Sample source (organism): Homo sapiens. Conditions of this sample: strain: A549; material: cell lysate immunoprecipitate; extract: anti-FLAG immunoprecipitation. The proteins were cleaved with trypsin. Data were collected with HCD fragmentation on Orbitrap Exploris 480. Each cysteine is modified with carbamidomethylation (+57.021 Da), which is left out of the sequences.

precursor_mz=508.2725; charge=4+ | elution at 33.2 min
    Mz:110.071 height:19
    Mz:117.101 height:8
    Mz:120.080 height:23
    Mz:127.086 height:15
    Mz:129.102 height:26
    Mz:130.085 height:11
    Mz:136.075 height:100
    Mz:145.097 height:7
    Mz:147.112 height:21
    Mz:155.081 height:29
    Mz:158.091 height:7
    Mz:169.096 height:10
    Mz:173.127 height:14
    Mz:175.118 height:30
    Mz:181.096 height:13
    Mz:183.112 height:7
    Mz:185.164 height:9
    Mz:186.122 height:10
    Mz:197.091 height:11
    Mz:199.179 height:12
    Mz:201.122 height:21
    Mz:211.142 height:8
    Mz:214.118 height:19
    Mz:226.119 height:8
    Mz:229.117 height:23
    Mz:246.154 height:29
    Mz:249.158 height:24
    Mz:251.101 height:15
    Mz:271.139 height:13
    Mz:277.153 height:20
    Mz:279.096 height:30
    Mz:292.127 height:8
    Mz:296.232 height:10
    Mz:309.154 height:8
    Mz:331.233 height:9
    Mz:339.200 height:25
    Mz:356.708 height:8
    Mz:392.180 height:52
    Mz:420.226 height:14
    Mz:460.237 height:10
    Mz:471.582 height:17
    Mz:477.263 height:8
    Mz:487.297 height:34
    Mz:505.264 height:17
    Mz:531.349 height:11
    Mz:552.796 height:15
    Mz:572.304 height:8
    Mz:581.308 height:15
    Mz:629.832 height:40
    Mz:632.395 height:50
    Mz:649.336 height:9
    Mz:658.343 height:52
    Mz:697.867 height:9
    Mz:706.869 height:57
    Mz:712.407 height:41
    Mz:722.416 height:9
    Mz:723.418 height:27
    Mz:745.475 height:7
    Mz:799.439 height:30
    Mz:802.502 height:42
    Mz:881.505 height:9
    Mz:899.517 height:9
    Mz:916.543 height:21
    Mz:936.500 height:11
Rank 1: IDYLLPGPGPAHSPQPSKR
Reliability: very strong
Modifications: none
Calculated mass: 2029.0745 Da
Precursor mass error: -6.7 ppm
Share of listed intensity explained: 63%
Bonds covered: 13 of 18
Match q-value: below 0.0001
Protein match: Disks large homolog 5 (DLG5, Q8TDM6)
Protein's organism: Homo sapiens
Precursor neutral mass: 2029.061 Da
Assignments:
* 110.071 = imm H
* 127.086 = int. PG-CO
* 136.075 = imm Y
* 155.081 = int. PG
* 158.091 = y1-NH3
* 169.096 = int. PA
* 175.118 = y1
* 201.122 = a2
* 211.142 = int. LP
* 226.119 = int. PQ
* 229.117 = b2
* 249.158 = int. YL-CO
* 251.101 = int. DY-CO
* 277.153 = int. YL
* 279.096 = int. DY
* 309.154 = int. PGPG
* 356.708 = y6^2+
* 392.180 = b3
* 420.226 = y12^3+
* 460.237 = y8-NH3^2+
* 471.582 = y14^3+
* 487.297 = y4
* 505.264 = b4
* 552.796 = y10^2+
* 572.304 = y11-H2O^2+
* 581.308 = y11^2+
* 629.832 = y12^2+
* 649.336 = y13-H2O^2+
* 658.343 = y13^2+
* 697.867 = y14-H2O^2+
* 706.869 = y14^2+
* 712.407 = y6
* 799.439 = y7
* 936.500 = y8